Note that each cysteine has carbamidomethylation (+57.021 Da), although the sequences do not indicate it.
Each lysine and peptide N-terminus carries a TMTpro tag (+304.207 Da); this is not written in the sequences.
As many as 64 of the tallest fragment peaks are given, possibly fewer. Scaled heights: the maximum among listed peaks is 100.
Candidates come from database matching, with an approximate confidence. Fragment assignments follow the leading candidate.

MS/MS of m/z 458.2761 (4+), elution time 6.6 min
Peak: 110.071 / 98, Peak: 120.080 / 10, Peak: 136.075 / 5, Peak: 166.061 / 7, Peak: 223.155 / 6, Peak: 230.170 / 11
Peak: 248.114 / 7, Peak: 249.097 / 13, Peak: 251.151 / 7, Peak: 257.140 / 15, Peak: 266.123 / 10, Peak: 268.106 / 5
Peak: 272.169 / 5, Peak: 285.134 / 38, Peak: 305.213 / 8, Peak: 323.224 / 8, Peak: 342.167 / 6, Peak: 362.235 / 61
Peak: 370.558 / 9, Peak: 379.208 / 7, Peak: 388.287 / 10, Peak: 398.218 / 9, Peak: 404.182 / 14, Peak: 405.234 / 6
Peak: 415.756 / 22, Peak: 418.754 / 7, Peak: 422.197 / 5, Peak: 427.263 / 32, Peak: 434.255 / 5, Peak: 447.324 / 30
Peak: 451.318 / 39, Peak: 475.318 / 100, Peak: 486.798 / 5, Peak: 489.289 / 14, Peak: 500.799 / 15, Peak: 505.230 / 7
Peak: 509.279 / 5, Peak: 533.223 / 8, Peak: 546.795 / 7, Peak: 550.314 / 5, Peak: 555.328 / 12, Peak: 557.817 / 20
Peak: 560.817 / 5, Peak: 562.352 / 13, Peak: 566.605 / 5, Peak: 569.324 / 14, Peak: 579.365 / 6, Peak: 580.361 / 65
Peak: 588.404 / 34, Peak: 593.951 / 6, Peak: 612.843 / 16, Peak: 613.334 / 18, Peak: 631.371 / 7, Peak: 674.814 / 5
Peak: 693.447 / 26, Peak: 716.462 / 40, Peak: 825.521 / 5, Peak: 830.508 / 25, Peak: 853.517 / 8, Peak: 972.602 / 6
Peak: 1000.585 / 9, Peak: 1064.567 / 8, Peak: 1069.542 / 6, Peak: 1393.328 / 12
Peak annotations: 451.318 = y1 +K, 580.361 = y2 +E, 693.447 = y3 +I, 830.508 = y4 +H, 415.756 = y4 2+, 489.289 = y5 2+ +F, 557.817 = y6 2+ +H, 362.235 = b1 +G, 475.318 = b2 +I, 588.404 = b3 +L, 716.462 = b4 +Q, 853.517 = b5 +H, 427.263 = b5 2+, 1000.585 = b6 +F, 500.799 = b6 2+, 569.324 = b7 2+ +H, 562.352 = y2-H2O, 612.843 = y7-H2O 2+, 613.334 = y7-NH3 2+, 418.754 = b5-NH3 2+, 560.817 = b7-NH3 2+, 447.324 = a2, 825.521 = a5, 223.155 = int HI-CO, 251.151 = int HI, 257.140 = int HF-CO, 266.123 = int QH, 285.134 = int HF, 379.208 = int LQH, 398.218 = int FHI, 110.071 = Imm-H, 120.080 = Imm-F, 305.213 = whole tag
Call: GILQHFHIEK (very strong)
PTMs: only the fixed ones; Chemical formula: C73[13C]14H138N18[15N]4O20; Calculated monoisotopic mass: 1829.0809 Da; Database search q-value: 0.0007; From protein: Chordin-like protein 1 (CHRDL1, Q9BU40); Organism: Homo sapiens; Observed mass: 1829.075 Da; Residues whose order the peaks leave open: none

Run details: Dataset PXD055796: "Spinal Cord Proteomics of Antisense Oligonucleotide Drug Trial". Sample origin: Homo sapiens. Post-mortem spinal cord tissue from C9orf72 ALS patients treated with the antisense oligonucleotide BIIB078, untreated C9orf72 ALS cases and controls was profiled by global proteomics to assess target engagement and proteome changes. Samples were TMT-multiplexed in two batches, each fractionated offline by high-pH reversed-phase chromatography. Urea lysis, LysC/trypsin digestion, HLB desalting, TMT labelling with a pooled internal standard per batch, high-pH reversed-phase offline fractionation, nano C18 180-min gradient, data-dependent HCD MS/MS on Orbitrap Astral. The sample: run type: fraction series; material: spinal cord tissue; extract: high-pH reversed-phase peptide fraction; fraction: 24. The proteins underwent trypsin digestion. For these measurements the instrument was Orbitrap Astral and fragmentation was done by HCD.